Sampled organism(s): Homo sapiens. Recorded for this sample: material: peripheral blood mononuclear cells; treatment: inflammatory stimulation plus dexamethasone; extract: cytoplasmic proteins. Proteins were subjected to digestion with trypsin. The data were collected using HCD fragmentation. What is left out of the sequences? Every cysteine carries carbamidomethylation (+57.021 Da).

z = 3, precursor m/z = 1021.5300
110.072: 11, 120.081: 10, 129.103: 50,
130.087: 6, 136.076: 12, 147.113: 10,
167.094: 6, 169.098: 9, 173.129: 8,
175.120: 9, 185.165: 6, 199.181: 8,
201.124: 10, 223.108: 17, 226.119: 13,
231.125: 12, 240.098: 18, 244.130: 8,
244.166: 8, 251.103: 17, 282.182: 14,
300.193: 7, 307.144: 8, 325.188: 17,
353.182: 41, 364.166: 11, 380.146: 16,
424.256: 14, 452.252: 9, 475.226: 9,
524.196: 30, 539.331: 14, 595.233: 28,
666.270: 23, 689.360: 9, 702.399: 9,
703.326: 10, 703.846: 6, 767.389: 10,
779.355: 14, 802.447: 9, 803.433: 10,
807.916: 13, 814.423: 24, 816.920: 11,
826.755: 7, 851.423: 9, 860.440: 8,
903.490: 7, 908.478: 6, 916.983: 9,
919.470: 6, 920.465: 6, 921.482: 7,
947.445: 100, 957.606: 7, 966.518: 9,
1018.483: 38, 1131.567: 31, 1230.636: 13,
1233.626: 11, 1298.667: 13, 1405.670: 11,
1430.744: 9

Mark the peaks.
147.113 [y1 +K] | 307.144 [y2 +C] | 364.166 [y3 +G] | 524.196 [y4 +C] | 595.233 [y5 +A] | 666.270 [y6 +A] | 779.355 [y7 +L] | 947.445 [y9 +PA] | 1018.483 [y10 +A] | 1131.567 [y11 +L] | 1230.636 [y12 +V] | 1430.744 [y14 +SL] | 240.098 [b2 +[Gln->pyro-Glu]-QQ] | 353.182 [b3 +L] | 452.252 [b4 +V] | 919.470 [b8] | 1233.626 [b12] | 1405.670 [b14 +GD] | 767.389 [b15 2+ +K] | 816.920 [b16 2+ +V] | 860.440 [b17 2+ +S] | 916.983 [b18 2+ +L] | 966.518 [b19 2+ +V] | 129.103 [y1-H2O] | 130.087 [y1-NH3] | 814.423 [b7-H2O] | 807.916 [b16-H2O 2+] | 325.188 [a3] | 424.256 [a4] | 169.098 [internal-AP] | 173.129 [internal-SL-CO] | 201.124 [internal-SL] | 244.130 [internal-DK] | 282.182 [internal-LAP] | 300.193 [internal-VSL] | 110.072 [immonium H] | 920.465 [b8 isotope]

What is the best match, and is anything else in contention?
[Gln->pyro-Glu]-QQLVDKHSTGGVGDKVSLVLAPALAACGCK
Posterior probability: 0.99

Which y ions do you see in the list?
y1, y2, y3, y4, y5, y6, y7, y9, y10, y11, y12 and y14.

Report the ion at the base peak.
The identity of the m/z 947.445 peak is y9: the last 9 residues (PALAACGCK), charge 1+.

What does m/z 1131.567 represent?
Identity of m/z 1131.567: y11 - the last 11 residues (LAPALAACGCK), charge 1+.